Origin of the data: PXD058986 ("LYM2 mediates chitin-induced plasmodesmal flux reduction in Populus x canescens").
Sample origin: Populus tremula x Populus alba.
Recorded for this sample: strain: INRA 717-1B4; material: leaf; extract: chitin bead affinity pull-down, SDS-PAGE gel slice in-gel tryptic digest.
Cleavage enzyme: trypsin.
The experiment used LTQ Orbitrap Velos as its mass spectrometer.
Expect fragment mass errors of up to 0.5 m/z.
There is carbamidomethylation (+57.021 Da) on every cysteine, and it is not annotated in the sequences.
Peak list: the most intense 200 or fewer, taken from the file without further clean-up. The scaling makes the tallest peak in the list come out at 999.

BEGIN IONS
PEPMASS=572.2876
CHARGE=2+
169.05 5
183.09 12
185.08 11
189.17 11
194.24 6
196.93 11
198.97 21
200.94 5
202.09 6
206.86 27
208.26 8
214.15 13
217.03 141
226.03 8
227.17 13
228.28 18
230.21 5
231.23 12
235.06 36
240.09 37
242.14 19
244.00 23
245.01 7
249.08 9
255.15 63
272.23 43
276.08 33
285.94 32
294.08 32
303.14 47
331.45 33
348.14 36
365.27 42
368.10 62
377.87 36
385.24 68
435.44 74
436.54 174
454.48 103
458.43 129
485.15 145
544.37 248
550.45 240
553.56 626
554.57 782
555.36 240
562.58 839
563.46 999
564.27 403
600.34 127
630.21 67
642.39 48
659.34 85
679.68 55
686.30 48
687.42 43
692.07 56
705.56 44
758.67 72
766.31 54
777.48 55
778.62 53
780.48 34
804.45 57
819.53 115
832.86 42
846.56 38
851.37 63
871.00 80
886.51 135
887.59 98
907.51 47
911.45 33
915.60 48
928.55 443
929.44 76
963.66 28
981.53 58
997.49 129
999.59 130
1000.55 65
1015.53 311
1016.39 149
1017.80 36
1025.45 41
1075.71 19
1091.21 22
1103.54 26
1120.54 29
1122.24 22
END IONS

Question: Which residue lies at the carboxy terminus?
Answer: The residue is lysine (K).

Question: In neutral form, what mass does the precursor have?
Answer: (m/z − 1.00728) × 2 = 1142.561 Da.

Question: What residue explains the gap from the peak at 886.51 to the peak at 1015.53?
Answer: The match is glutamate (E): gap 129.02, residue mass 129.04.

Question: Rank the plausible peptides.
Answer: KEQVDSYFK, probability 99%

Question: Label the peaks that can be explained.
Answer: y2 +FK (294.08) | y4 +SY (544.37) | y5 +D (659.34) | y7 +QV (886.51) | y8 +E (1015.53) | b5 (600.34) | b8 +SYF (997.49) | y5-NH3 (642.39) | b2-H2O (240.09) | a2 (230.21) | precursor-H2O 2+ (563.46) | y7 isotope (887.59) | y8 isotope (1016.39)

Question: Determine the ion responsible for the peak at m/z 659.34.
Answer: The ion observed at m/z 659.34 is y5. It represents the last 5 residues (DSYFK), charge 1+.

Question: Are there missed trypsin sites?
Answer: 1, on the C-terminal side of K1.

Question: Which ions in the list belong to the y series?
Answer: y2, y4, y5, y7 and y8.

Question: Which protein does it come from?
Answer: CSC1-like protein ERD4 (POPTR_001G358300, B9GJG0, Populus trichocarpa), residues 205 to 213; the same sequence is also encoded elsewhere (other genes: 2).